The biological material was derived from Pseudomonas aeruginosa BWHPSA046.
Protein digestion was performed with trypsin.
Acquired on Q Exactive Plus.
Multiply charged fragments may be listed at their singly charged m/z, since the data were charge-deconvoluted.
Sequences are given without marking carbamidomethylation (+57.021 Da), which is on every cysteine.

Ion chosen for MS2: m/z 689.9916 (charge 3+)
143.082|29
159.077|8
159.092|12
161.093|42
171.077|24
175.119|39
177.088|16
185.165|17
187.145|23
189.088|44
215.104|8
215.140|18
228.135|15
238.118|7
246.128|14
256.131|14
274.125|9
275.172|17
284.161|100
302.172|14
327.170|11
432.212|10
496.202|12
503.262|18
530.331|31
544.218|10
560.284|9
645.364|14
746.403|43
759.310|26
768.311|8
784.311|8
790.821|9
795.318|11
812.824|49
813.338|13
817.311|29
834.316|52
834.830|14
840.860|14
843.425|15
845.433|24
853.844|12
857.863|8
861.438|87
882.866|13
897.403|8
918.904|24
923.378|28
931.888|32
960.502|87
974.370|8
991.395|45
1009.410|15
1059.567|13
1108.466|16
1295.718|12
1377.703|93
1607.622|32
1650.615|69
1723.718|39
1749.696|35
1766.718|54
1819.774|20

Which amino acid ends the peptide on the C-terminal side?
Arginine, symbol R.

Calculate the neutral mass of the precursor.
A neutral mass of 2066.953 Da follows from (m/z − 1.00728) × 3.

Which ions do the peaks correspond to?
175.119 (y1), 530.331 (y4), 645.364 (y5), 746.403 (y6), 861.438 (y7), 960.502 (y8), 1059.567 (y9), 544.218 (b4), 759.310 (b6), 1009.410 (b8), 1108.466 (b9), 843.425 (y7-H2O), 991.395 (b8-H2O), 496.202 (b8-H2O++)

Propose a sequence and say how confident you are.
1) EYHNTNYSVVDTDLIER (confidence 99%)

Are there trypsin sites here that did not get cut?
None present.

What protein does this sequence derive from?
L-ornithine N(5)-monooxygenase (pvdA, Q51548), residues 279 to 295.